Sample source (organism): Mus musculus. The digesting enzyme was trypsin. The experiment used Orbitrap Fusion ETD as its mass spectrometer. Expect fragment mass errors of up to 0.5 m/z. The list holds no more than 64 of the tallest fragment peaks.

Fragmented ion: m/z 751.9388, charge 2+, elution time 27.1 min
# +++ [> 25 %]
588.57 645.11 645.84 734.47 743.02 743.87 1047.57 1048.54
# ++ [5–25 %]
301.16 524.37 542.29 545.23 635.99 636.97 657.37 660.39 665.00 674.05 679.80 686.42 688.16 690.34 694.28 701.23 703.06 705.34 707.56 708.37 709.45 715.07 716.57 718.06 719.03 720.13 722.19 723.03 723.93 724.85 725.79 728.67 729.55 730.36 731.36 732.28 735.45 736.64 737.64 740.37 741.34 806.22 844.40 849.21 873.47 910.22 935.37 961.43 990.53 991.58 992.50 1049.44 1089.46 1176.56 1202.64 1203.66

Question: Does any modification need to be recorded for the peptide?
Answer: No reportable modification.

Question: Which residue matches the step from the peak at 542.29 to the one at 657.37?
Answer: That is a gap of 115.08, so it matches aspartate (D) (residue mass 115.03).

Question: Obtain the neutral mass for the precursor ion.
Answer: Take the m/z, subtract 1.00728, multiply what remains by 2, and you get 1501.863 Da.

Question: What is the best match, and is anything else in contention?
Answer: VDLKGPHVDLKGPK (prob. 0.99)

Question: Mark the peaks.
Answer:
y3: 301.16
y5-H2O or y10 2+: 524.37
y5: 542.29
y11 2+: 588.57
y12 2+: 645.11
y6: 657.37
b7-NH3: 730.36
precursor-H2O 2+: 743.02
b9: 961.43
y9: 990.53
y9 iso1: 991.58
y10: 1047.57
y10 iso1: 1048.54
b11: 1202.64

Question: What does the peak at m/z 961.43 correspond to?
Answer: Peak m/z 961.43 -> b9: the first 9 residues (VDLKGPHVD), charge 1+.

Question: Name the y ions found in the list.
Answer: y3, y5, y6, y9, y10, y11 and y12.

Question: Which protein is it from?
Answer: AHNAK nucleoprotein 2 (Ahnak2, A0A7N9VR94), residues 603 to 616.